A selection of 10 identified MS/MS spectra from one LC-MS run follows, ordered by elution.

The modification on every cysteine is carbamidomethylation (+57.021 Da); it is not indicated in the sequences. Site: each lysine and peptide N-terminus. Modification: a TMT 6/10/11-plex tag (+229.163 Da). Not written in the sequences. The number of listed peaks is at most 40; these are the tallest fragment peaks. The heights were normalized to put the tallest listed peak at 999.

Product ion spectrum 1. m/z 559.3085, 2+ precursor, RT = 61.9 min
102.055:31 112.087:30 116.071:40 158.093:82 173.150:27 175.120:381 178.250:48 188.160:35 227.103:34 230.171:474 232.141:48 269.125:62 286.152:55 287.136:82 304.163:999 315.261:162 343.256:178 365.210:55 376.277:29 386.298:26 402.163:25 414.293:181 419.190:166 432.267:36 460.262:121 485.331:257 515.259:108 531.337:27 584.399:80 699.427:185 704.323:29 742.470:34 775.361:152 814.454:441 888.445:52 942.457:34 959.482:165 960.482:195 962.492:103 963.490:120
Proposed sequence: IAAVDDER
Confidence in the match: high
Elemental formula: C44[13C]4H81N12[15N]O17
Precursor error: +4.2 ppm
Share of listed intensity explained: 75%
Cleavages seen: 7 of 7
Assignments: 175.120 = y1; 304.163 = y2; 419.190 = y3; 704.323 = y6; 775.361 = y7; 343.256 = b1; 414.293 = b2; 485.331 = b3; 584.399 = b4; 699.427 = b5; 814.454 = b6; 158.093 = y1-NH3; 286.152 = y2-H2O; 287.136 = y2-NH3; 402.163 = y3-NH3; 315.261 = a1; 386.298 = a2; 102.055 = Imm-E; 112.087 = Imm-R-NH3; 230.171 = cleaved tag

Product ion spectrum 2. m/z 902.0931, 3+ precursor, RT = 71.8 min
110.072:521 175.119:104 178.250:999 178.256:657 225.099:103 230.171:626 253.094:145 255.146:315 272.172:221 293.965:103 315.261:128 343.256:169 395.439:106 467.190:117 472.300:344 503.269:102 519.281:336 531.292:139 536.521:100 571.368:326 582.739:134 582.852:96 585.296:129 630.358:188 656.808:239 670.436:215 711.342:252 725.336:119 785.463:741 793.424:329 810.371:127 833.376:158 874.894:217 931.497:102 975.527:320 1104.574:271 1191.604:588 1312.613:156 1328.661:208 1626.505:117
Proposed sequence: IEVVDHDCDHSEM[Oxidation]VYVGTTPR
Confidence in the match: high
Elemental formula: C111[13C]4H179N30[15N]O40S2
Precursor error: +3.8 ppm
Share of listed intensity explained: 69%
Cleavages seen: 14 of 20
Assignments: 175.119 = y1; 272.172 = y2; 531.292 = y5; 630.358 = y6; 793.424 = y7; 343.256 = b1; 472.300 = b2; 571.368 = b3; 670.436 = b4; 785.463 = b5; 519.281 = b7++; 1312.613 = b9; 656.808 = b9++; 725.336 = b10++; 833.376 = b12++; 255.146 = y2-NH3; 975.527 = y9-CH4SO; 1104.574 = y10-CH4SO; 1191.604 = y11-CH4SO; 1328.661 = y12-CH4SO; 315.261 = a1; 225.099 = internal HS; 253.094 = internal DH; 467.190 = internal VDHD; 110.072 = Imm-H; 230.171 = cleaved tag

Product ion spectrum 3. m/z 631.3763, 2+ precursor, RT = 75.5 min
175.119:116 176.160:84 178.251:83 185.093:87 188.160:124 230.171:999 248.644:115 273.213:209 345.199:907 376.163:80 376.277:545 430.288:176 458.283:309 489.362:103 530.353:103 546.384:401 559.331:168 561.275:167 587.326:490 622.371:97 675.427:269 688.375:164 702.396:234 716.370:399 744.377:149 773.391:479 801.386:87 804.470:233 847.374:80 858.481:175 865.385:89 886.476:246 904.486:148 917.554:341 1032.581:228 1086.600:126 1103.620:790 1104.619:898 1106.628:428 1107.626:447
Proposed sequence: DLEEGLK
Confidence in the match: high
Elemental formula: C50[13C]8H98N10[15N]2O18
Precursor error: +3.9 ppm
Share of listed intensity explained: 57%
Cleavages seen: 6 of 6
Assignments: 376.277 = y1; 489.362 = y2; 546.384 = y3; 675.427 = y4; 804.470 = y5; 917.554 = y6; 345.199 = b1; 458.283 = b2; 587.326 = b3; 716.370 = b4; 773.391 = b5; 886.476 = b6; 430.288 = a2; 559.331 = a3; 688.375 = a4; 858.481 = a6; 622.371 = precursor-H2O++; 230.171 = cleaved tag

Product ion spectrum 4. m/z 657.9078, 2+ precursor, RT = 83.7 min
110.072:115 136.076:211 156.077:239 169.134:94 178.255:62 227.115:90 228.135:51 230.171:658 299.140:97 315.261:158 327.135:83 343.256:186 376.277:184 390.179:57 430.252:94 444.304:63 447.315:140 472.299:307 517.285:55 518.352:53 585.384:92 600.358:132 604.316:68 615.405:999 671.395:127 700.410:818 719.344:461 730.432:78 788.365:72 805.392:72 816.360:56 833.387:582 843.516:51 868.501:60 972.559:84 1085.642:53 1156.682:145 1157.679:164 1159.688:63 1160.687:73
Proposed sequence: IELDPAAK
Confidence in the match: high
Elemental formula: C54[13C]8H105N11[15N]2O17
Precursor error: +3.8 ppm
Share of listed intensity explained: 54%
Cleavages seen: 7 of 7
Assignments: 376.277 = y1; 447.315 = y2; 518.352 = y3; 615.405 = y4; 730.432 = y5; 843.516 = y6; 972.559 = y7; 343.256 = b1; 472.299 = b2; 585.384 = b3; 700.410 = b4; 868.501 = b6; 315.261 = a1; 444.304 = a2; 230.171 = cleaved tag

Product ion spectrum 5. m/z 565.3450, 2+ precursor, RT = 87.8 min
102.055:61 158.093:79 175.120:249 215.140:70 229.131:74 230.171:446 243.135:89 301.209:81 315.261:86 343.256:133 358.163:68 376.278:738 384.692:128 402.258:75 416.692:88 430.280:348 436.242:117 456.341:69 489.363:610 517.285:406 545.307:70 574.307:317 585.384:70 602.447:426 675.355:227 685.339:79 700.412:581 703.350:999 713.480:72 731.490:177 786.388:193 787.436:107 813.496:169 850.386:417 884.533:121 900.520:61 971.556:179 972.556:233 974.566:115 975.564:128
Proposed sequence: LIEDLAAR
Confidence in the match: high
Elemental formula: C47[13C]4H89N12[15N]O15
Precursor error: +4.3 ppm
Share of listed intensity explained: 31%
Cleavages seen: 7 of 7
Assignments: 175.120 = y1; 430.280 = y4; 545.307 = y5; 787.436 = y7; 343.256 = b1; 456.341 = b2; 585.384 = b3; 700.412 = b4; 813.496 = b5; 884.533 = b6; 158.093 = y1-NH3; 229.131 = y2-NH3; 315.261 = a1; 358.163 = internal IED; 102.055 = Imm-E; 230.171 = cleaved tag

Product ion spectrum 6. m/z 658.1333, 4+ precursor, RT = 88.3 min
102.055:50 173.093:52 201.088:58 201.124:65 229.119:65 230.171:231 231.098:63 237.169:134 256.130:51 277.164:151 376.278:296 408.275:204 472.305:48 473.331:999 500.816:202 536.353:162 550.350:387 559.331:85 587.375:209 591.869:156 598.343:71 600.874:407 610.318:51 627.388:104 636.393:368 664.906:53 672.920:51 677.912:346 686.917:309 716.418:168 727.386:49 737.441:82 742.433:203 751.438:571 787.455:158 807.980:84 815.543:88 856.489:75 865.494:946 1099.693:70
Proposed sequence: LKDGAGVTATELDIAENPK
Confidence in the match: high
Elemental formula: C107[13C]12H200N25[15N]3O37
Precursor error: +3.7 ppm
Share of listed intensity explained: 90%
Cleavages seen: 15 of 18
Assignments: 376.278 = y1; 473.331 = y2; 237.169 = y2++; 587.375 = y3; 716.418 = y4; 787.455 = y5; 815.543 = b3; 408.275 = b3++; 472.305 = b5++; 500.816 = b6++; 1099.693 = b7; 550.350 = b7++; 600.874 = b8++; 636.393 = b9++; 686.917 = b10++; 751.438 = b11++; 807.980 = b12++; 865.494 = b13++; 591.869 = b8-H2O++; 627.388 = b9-H2O++; 677.912 = b10-H2O++; 742.433 = b11-H2O++; 856.489 = b13-H2O++; 173.093 = internal TA; 201.088 = internal AE; 201.124 = internal VT; 229.119 = internal LD; 231.098 = internal TE; 102.055 = Imm-E; 230.171 = cleaved tag

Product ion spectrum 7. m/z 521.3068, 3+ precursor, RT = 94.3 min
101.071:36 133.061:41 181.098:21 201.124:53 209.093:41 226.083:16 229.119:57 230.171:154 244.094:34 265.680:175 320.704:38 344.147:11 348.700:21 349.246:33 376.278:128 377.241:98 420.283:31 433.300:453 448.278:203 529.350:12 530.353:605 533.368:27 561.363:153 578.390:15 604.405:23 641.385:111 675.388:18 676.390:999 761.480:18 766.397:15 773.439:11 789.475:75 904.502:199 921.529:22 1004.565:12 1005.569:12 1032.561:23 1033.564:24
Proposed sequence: FALDIDQPGK
Confidence in the match: high
Elemental formula: C66[13C]8H118N14[15N]2O20
Precursor error: +4.4 ppm
Share of listed intensity explained: 93%
Cleavages seen: 9 of 9
Assignments: 376.278 = y1; 433.300 = y2; 530.353 = y3; 265.680 = y3++; 773.439 = y5; 377.241 = b1; 448.278 = b2; 561.363 = b3; 676.390 = b4; 789.475 = b5; 904.502 = b6; 1032.561 = b7; 641.385 = y4-NH3; 349.246 = a1; 420.283 = a2; 533.368 = a3; 761.480 = a5; 1004.565 = a7; 201.124 = internal LD-CO; 229.119 = internal LD; 244.094 = internal DQ; 344.147 = internal DID; 101.071 = Imm-Q; 230.171 = cleaved tag; 1005.569 = a7 isotope; 1033.564 = b7 isotope

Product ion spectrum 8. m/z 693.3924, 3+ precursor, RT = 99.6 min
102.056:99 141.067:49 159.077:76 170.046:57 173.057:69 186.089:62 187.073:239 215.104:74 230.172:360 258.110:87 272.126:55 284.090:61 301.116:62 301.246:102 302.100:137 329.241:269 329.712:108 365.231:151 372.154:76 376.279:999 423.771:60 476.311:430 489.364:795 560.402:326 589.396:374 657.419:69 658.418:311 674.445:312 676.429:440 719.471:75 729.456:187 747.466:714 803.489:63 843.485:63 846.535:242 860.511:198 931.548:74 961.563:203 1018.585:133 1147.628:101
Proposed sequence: VFISAVDGEAGENALK
Confidence in the match: high
Elemental formula: C87[13C]8H154N20[15N]2O29
Precursor error: +4.4 ppm
Share of listed intensity explained: 96%
Cleavages seen: 15 of 15
Assignments: 376.279 = y1; 489.364 = y2; 560.402 = y3; 674.445 = y4; 803.489 = y5; 860.511 = y6; 931.548 = y7; 329.241 = b1; 476.311 = b2; 589.396 = b3; 676.429 = b4; 747.466 = b5; 846.535 = b6; 961.563 = b7; 1018.585 = b8; 1147.628 = b9; 657.419 = y4-NH3; 843.485 = y6-NH3; 658.418 = b4-H2O; 729.456 = b5-H2O; 301.246 = a1; 719.471 = a5; 141.067 = internal SA-H2O; 159.077 = internal SA; 173.057 = internal DG; 186.089 = internal NA; 187.073 = internal GE; 215.104 = internal VD; 258.110 = internal GEA; 272.126 = internal VDG; 284.090 = internal DGE-H2O; 301.116 = internal GEN; 302.100 = internal DGE; 372.154 = internal AGEN; 102.056 = Imm-E; 230.172 = cleaved tag

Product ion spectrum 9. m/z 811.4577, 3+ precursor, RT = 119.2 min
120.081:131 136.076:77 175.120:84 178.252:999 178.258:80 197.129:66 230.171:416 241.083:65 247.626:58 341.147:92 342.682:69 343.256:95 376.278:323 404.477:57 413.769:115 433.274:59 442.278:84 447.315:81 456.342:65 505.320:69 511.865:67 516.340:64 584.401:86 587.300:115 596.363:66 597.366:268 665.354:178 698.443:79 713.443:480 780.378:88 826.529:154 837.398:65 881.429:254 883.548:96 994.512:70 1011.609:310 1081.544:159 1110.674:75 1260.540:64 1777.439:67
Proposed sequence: IIQEIGQVAAVSITDCEK
Confidence in the match: high
Elemental formula: C100[13C]8H184N24[15N]2O34S
Precursor error: +4.7 ppm
Share of listed intensity explained: 50%
Cleavages seen: 15 of 17
Assignments: 376.278 = y1; 505.320 = y2; 665.354 = y3; 780.378 = y4; 881.429 = y5; 994.512 = y6; 1081.544 = y7; 343.256 = b1; 456.342 = b2; 584.401 = b3; 713.443 = b4; 826.529 = b5; 883.548 = b6; 1011.609 = b7; 1110.674 = b8; 230.171 = cleaved tag

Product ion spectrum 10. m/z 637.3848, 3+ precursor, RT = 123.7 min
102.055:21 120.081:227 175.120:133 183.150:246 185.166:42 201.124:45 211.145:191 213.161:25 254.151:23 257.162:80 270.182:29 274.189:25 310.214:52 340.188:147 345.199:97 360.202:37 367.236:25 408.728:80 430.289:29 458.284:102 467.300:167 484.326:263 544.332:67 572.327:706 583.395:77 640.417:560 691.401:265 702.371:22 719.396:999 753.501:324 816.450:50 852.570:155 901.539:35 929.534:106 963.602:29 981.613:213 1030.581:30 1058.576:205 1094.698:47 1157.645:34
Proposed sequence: DLNFPIEVIGVPIVR
Confidence in the match: high
Elemental formula: C87[13C]4H149N20[15N]O23
Precursor error: +4.5 ppm
Share of listed intensity explained: 97%
Cleavages seen: 13 of 14
Assignments: 175.120 = y1; 274.189 = y2; 484.326 = y4; 583.395 = y5; 640.417 = y6; 753.501 = y7; 852.570 = y8; 981.613 = y9; 1094.698 = y10; 345.199 = b1; 458.284 = b2; 572.327 = b3; 719.396 = b4; 816.450 = b5; 929.534 = b6; 1058.576 = b7; 1157.645 = b8; 257.162 = y2-NH3; 467.300 = y4-NH3; 963.602 = y9-H2O; 702.371 = b4-NH3; 430.289 = a2; 544.332 = a3; 691.401 = a4; 901.539 = a6; 1030.581 = a7; 183.150 = internal PI-CO; 185.166 = internal VI-CO; 211.145 = internal PI; 213.161 = internal VI; 254.151 = internal GVP; 270.182 = internal VIG; 310.214 = internal VPI; 340.188 = internal PIE; 367.236 = internal IGVP; 102.055 = Imm-E; 120.081 = Imm-F

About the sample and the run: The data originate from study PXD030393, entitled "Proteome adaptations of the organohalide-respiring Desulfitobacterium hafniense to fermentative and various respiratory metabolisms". Taxon: Desulfitobacterium hafniense DCB-2. Proteolysis: trypsin. Fragmentation by HCD; spectra measured on Orbitrap Fusion Lumos.